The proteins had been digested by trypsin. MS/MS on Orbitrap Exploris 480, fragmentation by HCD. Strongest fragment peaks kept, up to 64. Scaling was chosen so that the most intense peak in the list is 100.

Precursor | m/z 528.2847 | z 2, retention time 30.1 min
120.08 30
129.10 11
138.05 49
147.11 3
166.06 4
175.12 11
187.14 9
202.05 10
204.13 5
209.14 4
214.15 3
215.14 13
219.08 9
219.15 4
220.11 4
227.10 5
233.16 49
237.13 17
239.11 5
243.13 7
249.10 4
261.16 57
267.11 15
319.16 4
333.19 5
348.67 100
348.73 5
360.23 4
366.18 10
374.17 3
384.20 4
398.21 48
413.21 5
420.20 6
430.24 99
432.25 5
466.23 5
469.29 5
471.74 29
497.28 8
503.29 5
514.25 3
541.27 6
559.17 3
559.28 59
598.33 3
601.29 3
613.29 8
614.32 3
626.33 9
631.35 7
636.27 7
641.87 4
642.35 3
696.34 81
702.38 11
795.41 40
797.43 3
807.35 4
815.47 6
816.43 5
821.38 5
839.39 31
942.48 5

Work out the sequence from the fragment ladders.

Since the precursor at m/z 528.2847 has charge 2+, its neutral mass is 1054.555 Da.

The y ladder begins at 19.018 (water plus a proton) and is read from the C-terminus:
y1 175.12: +156.10 = R
y3 333.19: +158.07 = a gap that may be A + S, or G + T (this step gives no order)
y4 430.24: +97.05 = P
y5 559.28: +129.04 = E
y6 696.34: +137.06 = H
y7 795.41: +99.07 = V
y8 942.48: +147.07 = F
Mass difference, last y ion to MH+: 113.08 = L/I

We read the b series from the N-terminus, starting from a proton (1.007):
b2 261.16: +260.15 = a gap that may be F + L/I (this step gives no order)
b3 360.23: +99.07 = V
b4 497.28: +137.05 = H
b5 626.33: +129.05 = E

These singly charged ions give only part of the sequence: LFVHEP[158.07 Da]R. L = Leu or Ile.

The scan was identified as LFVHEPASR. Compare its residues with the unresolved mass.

AS weighs 158.069, for the gap of 158.07.
Its calculated mass is 1054.556 Da, and the precursor gives 1054.555.

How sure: 99%
Explained peaks: y1 = 175.12 | y3 = 333.19 | y4 = 430.24 | y5 = 559.28 | y6 = 696.34 | y6²⁺ = 348.67 | y7 = 795.41 | y7²⁺ = 398.21 | y8 = 942.48 | y8²⁺ = 471.74 | b2 = 261.16 | b3 = 360.23 | b4 = 497.28 | b5 = 626.33 | y4-NH3 = 413.21 | y5-H2O = 541.27 | a2 = 233.16 | a4 = 469.29 | a5 = 598.33 | int VH-CO = 209.14 | int EP = 227.10 | int VH = 237.13 | int HE-CO = 239.11 | int HE-H2O = 249.10 | int HE = 267.11 | int VHE = 366.18 | int FVH = 384.20 | Imm-F = 120.08